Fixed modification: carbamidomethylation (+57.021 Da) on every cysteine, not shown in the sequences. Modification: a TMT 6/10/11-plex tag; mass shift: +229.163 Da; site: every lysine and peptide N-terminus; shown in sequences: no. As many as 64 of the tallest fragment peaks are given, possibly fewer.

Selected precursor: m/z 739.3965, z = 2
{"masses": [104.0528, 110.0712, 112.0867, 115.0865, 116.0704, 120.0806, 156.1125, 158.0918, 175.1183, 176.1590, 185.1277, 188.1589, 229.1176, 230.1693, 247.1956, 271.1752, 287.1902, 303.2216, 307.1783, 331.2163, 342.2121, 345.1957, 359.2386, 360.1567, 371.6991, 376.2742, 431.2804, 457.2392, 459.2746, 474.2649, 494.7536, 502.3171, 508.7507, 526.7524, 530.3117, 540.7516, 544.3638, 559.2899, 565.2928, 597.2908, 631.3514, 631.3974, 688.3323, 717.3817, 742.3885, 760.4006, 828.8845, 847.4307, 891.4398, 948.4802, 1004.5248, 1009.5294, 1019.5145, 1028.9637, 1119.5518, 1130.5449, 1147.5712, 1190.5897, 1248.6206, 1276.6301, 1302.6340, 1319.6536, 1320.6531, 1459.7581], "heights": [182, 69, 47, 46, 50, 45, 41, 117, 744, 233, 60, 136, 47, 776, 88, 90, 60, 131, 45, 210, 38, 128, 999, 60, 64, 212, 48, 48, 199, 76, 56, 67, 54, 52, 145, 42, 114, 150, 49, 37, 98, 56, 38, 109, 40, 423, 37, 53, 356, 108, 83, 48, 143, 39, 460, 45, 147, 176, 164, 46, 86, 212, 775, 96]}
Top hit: TQATEMIDAIR
Confidence: very high
Modifications: only the fixed ones | Calculated monoisotopic mass: 1476.7809 Da | Matched intensity: 63% | Cleavages seen: 10 of 10 | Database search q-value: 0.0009 | Organism: Nematostella vectensis | Measured neutral mass: 1476.778 Da | Residues whose order the peaks leave open: none
What each peak is:
y1: 175.1183
y3: 359.2386
y4: 474.2649
y7: 847.4307
y8: 948.4802
y9: 1019.5145
y10: 1147.5712
b1: 331.2163
b2: 459.2746
b3: 530.3117
b5: 760.4006
b6: 891.4398
b7: 1004.5248
b8: 1119.5518
b9: 1190.5897
y1-NH3: 158.0918
y2-NH3: 271.1752
y3-NH3: 342.2121
y4-NH3: 457.2392
y10-NH3: 1130.5449
b5-H2O: 742.3885
a1: 303.2216
a2: 431.2804
a3: 502.3171
internal-AI: 185.1277
internal-ID: 229.1176
internal-MID: 360.1567
immonium M: 104.0528
immonium R-NH3: 112.0867
cleaved tag: 230.1693

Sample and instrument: The sample is from Nematostella vectensis. Conditions of this sample: material: decellularized mesoglea (extracellular matrix). The peptides result from digestion with trypsin. For these measurements the instrument was Q Exactive.